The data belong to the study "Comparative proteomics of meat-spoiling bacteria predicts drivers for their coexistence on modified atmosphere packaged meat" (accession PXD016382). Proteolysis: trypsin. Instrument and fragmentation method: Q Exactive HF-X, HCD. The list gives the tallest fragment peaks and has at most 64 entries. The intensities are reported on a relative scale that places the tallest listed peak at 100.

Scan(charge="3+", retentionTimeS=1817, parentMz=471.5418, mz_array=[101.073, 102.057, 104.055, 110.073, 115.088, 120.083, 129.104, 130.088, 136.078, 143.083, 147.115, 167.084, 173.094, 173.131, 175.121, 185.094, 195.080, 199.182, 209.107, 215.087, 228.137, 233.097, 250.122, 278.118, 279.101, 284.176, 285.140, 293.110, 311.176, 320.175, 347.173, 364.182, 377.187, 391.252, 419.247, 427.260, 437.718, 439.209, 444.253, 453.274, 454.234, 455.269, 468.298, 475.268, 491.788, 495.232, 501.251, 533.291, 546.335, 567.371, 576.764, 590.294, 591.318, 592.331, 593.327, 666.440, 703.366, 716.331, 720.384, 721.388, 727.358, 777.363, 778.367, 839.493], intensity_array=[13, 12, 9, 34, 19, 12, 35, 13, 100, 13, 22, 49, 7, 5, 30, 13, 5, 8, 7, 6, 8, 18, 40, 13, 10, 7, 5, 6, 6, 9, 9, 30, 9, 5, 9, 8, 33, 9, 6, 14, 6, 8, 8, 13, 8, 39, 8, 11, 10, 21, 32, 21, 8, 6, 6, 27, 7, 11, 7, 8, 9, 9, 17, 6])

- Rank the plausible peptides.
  {"EMYDFHDKGDR": "secure, 99%"}

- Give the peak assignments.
    175.121 y1
  347.173 y3
  475.268 y4
  590.294 y5
  727.358 y6
  364.182 y6++
  437.718 y7++
  495.232 y8++
  576.764 y9++
  102.057 a1
  233.097 a2
  279.101 int(YD)
  285.140 int(FH)
  104.055 imm(M)
  110.073 imm(H)
  120.083 imm(F)
  136.078 imm(Y)
Probable co-eluting peptide: NYVVIAHK, 2+, precursor 472.28. Ions: y1 147.115, b2 278.118, y2 284.176, b3 377.187, y4 468.298, y5 567.371, y6 666.440